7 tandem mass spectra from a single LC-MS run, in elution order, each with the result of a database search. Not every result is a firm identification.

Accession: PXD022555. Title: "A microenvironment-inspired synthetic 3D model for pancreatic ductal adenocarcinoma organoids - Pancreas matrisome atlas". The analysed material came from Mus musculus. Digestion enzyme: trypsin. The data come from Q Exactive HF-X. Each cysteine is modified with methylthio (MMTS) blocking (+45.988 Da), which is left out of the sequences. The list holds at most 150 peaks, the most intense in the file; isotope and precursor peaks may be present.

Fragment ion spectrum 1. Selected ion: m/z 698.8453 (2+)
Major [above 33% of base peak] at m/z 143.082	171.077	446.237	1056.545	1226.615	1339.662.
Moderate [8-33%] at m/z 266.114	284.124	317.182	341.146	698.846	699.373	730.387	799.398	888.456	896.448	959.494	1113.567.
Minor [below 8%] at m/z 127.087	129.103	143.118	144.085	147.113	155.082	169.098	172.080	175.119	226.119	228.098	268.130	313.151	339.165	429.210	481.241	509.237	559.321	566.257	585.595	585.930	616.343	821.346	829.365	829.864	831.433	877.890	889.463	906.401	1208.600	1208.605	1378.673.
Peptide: GP(ox)P(ox)GPAGTNGIP(ox)GTR (prob. 0.75)
Peak identities: 127.087: GP-28 internal, 143.082: a2, 144.085: a2 13C, 155.082: GP internal, 169.098: PA internal, 171.077: b2, 172.080: b2 13C, 175.119: y1, 226.119: GPA internal, 266.114: b3-18, 268.130: P(ox)GP internal, 284.124: b3, 313.151: a4, 339.165: P(ox)GPA internal, 341.146: b4, 429.210: y4-17, 446.237: y4, 481.241: a6, 509.237: b6, 559.321: y5, 566.257: b7, 616.343: y6, 698.846: parent(2+), 730.387: y7, 821.346: b10-17, 831.433: y8, 888.456: y9, 889.463: y9 13C, 959.494: y10, 1056.545: y11, 1113.567: y12, 1208.600: y13-18, 1226.615: y13, 1339.662: y14

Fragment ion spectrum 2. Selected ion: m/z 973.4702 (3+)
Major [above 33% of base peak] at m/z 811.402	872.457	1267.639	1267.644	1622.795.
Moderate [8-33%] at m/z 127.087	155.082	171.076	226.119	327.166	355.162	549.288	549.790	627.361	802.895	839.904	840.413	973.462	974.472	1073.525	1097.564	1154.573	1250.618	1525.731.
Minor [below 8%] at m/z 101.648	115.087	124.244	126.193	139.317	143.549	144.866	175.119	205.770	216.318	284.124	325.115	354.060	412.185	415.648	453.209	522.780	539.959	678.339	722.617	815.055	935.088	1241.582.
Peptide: GPTGSAGTSGP(ox)P(ox)GLAGPP(ox)GSP(ox)GPQGSTGPQGIR (prob. 0.35)
Peak identities: 127.087: a2, 155.082: b2, 171.076: GP(ox) internal, 175.119: y1, 226.119: PQ internal, 284.124: GP(ox)P(ox) internal, 355.162: PP(ox)GS internal, 453.209: b6-18, 549.288: y11(2+), 627.361: y6, 802.895: y17-17(2+), 811.402: y17(2+), 839.904: y18(2+), 840.413: y18(2+) 13C, 872.457: y9, 973.462: parent(3+), 1073.525: y23(2+), 1097.564: y11, 1154.573: y12, 1250.618: y13-17, 1267.639: y13

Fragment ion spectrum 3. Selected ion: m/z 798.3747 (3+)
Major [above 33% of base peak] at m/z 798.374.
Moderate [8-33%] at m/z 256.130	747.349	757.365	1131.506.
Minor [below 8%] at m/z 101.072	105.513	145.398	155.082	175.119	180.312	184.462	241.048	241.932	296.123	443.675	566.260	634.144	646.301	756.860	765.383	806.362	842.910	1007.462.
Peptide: TGP(ox)P(ox)GP(ox)P(ox)GVVGPQGPTGETGPMGER (prob. 0.15); TGPP(ox)GP(ox)P(ox)GVVGP(ox)QGPTGETGPMGER (prob. 0.10); TGP(ox)P(ox)GPP(ox)GVVGP(ox)QGPTGETGPMGER (prob. 0.05)
Positional isomers that this scan does not fully resolve.
Peak identities under the best match: 101.072: imm. Q, 175.119: y1, 256.130: GPT internal, 566.260: y11(2+), 646.301: y6, 747.349: y7, 798.374: parent(3+), 806.362: b9-18, 1131.506: y11

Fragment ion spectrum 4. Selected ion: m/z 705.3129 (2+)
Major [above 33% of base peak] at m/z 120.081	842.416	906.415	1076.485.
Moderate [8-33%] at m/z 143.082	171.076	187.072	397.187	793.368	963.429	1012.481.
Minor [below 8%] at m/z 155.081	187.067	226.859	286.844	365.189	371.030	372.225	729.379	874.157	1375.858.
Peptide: EGFP(ox)GP(ox)P(ox)GFM(ox)GPR (prob. 0.25); EGFP(ox)GP(ox)P(ox)GFMGP(ox)R (prob. 0.15)
Positional isomers that this scan does not fully resolve.
Peak identities under the best match: 120.081: imm. F, 143.082: P(ox)G-28 internal, 155.081: GP internal, 171.076: P(ox)G internal, 187.072: b2, 365.189: y7-64(2+), 397.187: y7(2+), 793.368: y7, 842.416: y8-64, 906.415: y8, 963.429: y9, 1012.481: y10-64, 1076.485: y10

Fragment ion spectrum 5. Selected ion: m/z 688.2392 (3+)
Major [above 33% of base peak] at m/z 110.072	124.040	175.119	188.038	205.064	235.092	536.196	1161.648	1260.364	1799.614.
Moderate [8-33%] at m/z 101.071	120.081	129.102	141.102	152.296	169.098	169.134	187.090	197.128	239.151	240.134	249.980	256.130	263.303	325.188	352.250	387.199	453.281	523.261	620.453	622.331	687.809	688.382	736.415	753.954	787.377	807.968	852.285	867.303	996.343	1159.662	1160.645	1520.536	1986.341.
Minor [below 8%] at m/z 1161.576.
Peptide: CIPASFHCDEESDCPDR as its M+1 isotope (prob. 0.90)
Matched intensity: 37%; Protein's organism: Mus musculus
Peak identities: 110.072: imm. H, 120.081: imm. F, 175.119: y1, 235.092: a2, 256.130: PAS internal, 387.199: y3, 536.196: y4, 867.303: y7, 996.343: y8, 1260.364: y10, 1799.614: y15

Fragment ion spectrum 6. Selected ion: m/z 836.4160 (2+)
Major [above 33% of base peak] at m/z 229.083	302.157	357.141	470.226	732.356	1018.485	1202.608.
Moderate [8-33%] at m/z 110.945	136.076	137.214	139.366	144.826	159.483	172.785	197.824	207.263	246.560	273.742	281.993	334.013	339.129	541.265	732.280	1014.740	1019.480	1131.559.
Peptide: (fo)-EAQLALGNAAADATEAK (prob. 0.40)
Peak identities: 229.083: b2, 339.129: b3-18, 357.141: b3, 470.226: b4, 541.265: b5, 1018.485: y11, 1019.480: y11 13C, 1131.559: y12, 1202.608: y13

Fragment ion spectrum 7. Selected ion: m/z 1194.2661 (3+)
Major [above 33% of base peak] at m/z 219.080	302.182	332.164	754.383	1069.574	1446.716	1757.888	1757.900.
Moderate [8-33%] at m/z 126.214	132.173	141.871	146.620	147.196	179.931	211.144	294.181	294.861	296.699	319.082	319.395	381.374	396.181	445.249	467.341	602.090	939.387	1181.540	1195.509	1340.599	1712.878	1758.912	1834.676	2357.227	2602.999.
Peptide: M(ox)ALLQYGSQNQQQVAFPLTYN(deam)VTTIHEALER (prob. 0.60)
Peak identities: 219.080: b2, 332.164: b3, 445.249: b4, 754.383: y6, 1069.574: y9, 1446.716: y12, 1757.900: y15, 1758.912: y15 13C